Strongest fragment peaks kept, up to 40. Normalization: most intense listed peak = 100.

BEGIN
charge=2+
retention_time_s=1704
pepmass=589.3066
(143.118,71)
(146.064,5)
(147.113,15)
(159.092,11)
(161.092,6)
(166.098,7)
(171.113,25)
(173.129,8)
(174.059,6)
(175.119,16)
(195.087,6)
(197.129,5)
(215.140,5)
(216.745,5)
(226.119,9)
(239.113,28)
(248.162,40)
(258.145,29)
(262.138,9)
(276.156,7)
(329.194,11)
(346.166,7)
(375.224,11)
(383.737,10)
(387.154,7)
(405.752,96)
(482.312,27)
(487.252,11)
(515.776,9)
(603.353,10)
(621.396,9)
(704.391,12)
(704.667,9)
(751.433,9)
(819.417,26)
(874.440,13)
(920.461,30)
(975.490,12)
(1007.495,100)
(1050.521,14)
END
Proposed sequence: GISTDTVNKDK
Confidence in the match: 99%
Other possibilities: none
Calculated monoisotopic mass: 1176.5986 Da | Matched intensity: 45% | Backbone bonds with an ion: 7 of 10 | Termini: one end was not made by the enzyme | Order taken from the database: G1-I2, V7-K9
Fragment matches: 1007.495 y9, 143.118 a2, 920.461 y8, 258.145 b3, 819.417 y7, 171.113 b2, 147.113 y1, 704.391 y6, 487.252 y4-NH3, 603.353 y5, 262.138 y2

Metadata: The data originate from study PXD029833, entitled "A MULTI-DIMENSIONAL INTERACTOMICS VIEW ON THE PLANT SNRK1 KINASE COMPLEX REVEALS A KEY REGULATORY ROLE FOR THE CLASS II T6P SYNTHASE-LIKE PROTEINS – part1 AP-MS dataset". Source organism: Arabidopsis thaliana. The digest was prepared with trypsin.